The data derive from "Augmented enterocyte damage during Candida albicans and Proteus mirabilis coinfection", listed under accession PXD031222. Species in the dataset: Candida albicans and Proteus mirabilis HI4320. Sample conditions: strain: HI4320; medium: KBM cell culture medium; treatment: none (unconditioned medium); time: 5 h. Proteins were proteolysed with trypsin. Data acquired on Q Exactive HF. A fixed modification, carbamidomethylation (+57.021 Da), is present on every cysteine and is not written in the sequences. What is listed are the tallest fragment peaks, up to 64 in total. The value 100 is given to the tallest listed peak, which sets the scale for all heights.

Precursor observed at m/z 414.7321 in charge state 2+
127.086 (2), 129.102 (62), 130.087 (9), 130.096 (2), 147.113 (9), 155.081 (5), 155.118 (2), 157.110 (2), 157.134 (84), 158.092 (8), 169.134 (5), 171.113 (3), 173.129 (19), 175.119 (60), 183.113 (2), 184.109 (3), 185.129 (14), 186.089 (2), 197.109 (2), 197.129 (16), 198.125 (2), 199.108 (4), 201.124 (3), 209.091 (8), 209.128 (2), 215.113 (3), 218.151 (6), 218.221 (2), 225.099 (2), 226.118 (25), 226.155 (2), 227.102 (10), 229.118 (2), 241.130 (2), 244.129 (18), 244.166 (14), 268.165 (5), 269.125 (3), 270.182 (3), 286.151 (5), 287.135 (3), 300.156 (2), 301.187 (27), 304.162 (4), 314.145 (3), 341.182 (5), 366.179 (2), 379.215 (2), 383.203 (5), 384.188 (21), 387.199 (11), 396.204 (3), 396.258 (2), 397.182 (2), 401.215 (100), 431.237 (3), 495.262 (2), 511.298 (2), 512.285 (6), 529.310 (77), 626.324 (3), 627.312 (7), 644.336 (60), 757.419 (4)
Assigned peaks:
* 157.11 = y1-H2O+
* 157.13 = a2+
* 158.09 = y1-NH3+
* 175.12 = y1+
* 185.13 = b2+
* 199.11 = internal-PE-CO
* 201.12 = internal-LD-CO
* 209.09 = internal-PE-H2O
* 226.16 = internal-KP
* 227.10 = internal-PE
* 229.12 = internal-LD
* 244.13 = internal-DK
* 286.15 = y2-H2O+
* 287.14 = y2-NH3+
* 300.16 = b3+
* 304.16 = y2+
* 341.18 = internal-DKP
* 379.22 = y6++
* 383.20 = y3-H2O+
* 384.19 = y3-NH3+
* 401.22 = y3+
* 511.30 = y4-H2O+
* 512.29 = y4-NH3+
* 529.31 = y4+
* 626.32 = y5-H2O+
* 627.31 = y5-NH3+
* 644.34 = y5+
* 757.42 = y6+
Candidate peptides:
#1 ALDKPER 0.99
Modifications: none | Molecular formula: C35H61N11O12 | Calculated monoisotopic mass: 827.4501 Da | Error: -0.6 ppm | Intensity explained: 66% | Stretches of unproven order: none